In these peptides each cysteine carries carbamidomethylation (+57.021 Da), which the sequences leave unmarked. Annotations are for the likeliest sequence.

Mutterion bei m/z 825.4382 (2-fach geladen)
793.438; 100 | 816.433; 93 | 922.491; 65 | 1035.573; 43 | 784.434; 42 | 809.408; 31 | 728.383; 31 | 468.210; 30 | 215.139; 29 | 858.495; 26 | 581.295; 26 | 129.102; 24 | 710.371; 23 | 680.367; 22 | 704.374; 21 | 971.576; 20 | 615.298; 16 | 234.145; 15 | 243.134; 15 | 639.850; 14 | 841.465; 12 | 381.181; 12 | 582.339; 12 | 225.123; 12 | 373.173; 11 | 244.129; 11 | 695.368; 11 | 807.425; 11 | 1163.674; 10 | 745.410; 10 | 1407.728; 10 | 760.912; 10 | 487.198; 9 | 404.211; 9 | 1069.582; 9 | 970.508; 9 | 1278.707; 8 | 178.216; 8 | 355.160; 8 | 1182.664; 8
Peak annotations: y2 (234.145), y3 (381.181), y4 (468.210), y5 (581.295), y6 (680.367), y7 (809.408), y8 (922.491), y9 (1035.573), y10 (1163.674), y10(2+) (582.339), y11 (1278.707), y11(2+) (639.850), y12 (1407.728), y12(2+) (704.374), y13(2+) (760.912), b2 (243.134), b4 (487.198), b5 (615.298), b6 (728.383), b7 (841.465), b8 (970.508), b9 (1069.582), b10 (1182.664), y1-18 (129.102), y4-64 (404.211), y7-64 (745.410), y8-64 (858.495), y9-64 (971.576), y12-18(2+) (695.368), b2-18 (225.123), b6-18 (710.371), a2 (215.139), p-64(2+) (793.438), p-18(2+) (816.433), int DK (244.129), int EDK-18 (355.160), int EDK (373.173)
Sequences that fit:
#1 EIEDKILEVLSM[+15.9949]SK (firm, 99%)
Modified residues: oxidation on M12
Chemical formula: C71H124N16O26S
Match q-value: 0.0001
Stretches of unproven order: S13-K14

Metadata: Recorded with HCD fragmentation (instrument: Orbitrap Fusion ETD). No biological sample was used; the peptides were synthesised.